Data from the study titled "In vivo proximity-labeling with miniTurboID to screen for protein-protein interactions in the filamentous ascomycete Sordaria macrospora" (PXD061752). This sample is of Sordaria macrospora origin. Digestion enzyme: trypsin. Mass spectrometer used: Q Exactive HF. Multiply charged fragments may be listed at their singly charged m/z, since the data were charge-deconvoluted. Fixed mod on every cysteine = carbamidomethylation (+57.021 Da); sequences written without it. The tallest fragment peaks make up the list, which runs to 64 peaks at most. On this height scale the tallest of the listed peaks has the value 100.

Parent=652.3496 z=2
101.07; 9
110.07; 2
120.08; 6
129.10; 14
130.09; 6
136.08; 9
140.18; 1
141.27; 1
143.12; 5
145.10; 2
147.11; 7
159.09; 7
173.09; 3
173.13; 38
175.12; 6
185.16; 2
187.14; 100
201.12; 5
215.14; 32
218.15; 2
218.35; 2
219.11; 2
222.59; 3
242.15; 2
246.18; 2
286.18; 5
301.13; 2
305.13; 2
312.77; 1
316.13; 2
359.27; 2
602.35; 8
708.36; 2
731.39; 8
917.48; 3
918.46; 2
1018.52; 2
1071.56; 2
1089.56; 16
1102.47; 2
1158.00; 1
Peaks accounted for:
147.11  y1 +K
246.18  y2 +V
359.27  y3 +I
602.35  y6 +GGE
731.39  y7 +E
917.48  y8 +W
1018.52  y9 +T
1089.56  y10 +A
215.14  b2 +TI
286.18  b3 +A
129.10  y1-H2O
130.09  y1-NH3
1071.56  y10-H2O
187.14  a2
145.10  internal AT-CO
173.09  internal AT
316.13  internal WE
159.09  imm. W
Proposed sequence: TIATWEGGEIVK (very strong, 99%)
Elemental formula: C59H94N14O19; Precursor mass error: +2.1 ppm; Explained intensity: 67%; Backbone bonds with an ion: 8 of 11; Organism: Sordaria macrospora; Precursor neutral mass: 1302.685 Da; Order not fixed by the main ion series: T1-I2, G7-E9